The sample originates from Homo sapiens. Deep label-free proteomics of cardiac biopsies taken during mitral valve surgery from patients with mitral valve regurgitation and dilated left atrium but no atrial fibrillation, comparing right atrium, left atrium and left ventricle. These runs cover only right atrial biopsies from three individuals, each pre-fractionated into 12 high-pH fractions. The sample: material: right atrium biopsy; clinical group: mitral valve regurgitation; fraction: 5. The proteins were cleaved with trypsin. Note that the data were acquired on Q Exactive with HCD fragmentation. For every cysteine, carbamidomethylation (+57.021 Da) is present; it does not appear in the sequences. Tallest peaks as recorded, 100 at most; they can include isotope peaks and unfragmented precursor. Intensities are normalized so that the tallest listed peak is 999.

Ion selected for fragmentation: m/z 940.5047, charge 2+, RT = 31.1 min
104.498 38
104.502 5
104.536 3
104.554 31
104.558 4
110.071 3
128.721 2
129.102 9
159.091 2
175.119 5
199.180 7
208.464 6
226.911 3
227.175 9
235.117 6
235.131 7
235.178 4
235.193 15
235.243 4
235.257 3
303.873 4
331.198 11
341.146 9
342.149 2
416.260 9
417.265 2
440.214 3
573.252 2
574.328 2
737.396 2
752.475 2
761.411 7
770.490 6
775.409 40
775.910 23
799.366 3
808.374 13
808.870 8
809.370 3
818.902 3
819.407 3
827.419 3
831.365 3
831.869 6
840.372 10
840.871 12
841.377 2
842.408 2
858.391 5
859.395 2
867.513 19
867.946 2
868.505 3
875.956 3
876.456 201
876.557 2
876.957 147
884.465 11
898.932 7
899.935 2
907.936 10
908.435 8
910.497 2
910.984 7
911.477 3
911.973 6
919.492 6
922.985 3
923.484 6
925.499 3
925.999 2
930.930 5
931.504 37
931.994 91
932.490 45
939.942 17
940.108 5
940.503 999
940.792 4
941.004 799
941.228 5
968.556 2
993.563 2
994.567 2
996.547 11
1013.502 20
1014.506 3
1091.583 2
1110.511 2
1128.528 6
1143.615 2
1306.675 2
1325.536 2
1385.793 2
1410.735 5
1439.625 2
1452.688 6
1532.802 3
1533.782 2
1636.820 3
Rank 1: LILAANRDEFYSRPSK, probability 0.90
PTMs: none
Theoretical neutral mass: 1878.9952 Da
Bond coverage: 7 of 15
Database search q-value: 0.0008
Protein match: Transport and Golgi organization protein 2 homolog (TANGO2, Q6ICL3)
Position in protein: 20-35
Species: Homo sapiens
Residues whose order the peaks leave open: L3-R7, S12-R13, P14-K16
Identified fragments:
940.503,precursor++
941.004,precursor++ 13C
931.994,precursor-NH3++
932.490,precursor-NH3++ 13C
775.409,b13++
931.504,precursor-H2O++
775.910,b13++ 13C
1013.502,y8
867.513,b8
331.198,y3
884.465,y7
996.547,b9
227.175,b2
129.102,y1-H2O
199.180,a2
1452.688,y12-NH3
1128.528,y9
827.419,y14++
1532.802,b13-NH3
1014.506,y8 13C
1636.820,y14-NH3
819.407,y14-NH3++ 13C
818.902,y14-NH3++
1110.511,y9-H2O
1306.675,b11
1143.615,b10
752.475,b7
968.556,a9
737.396,y6
574.328,y5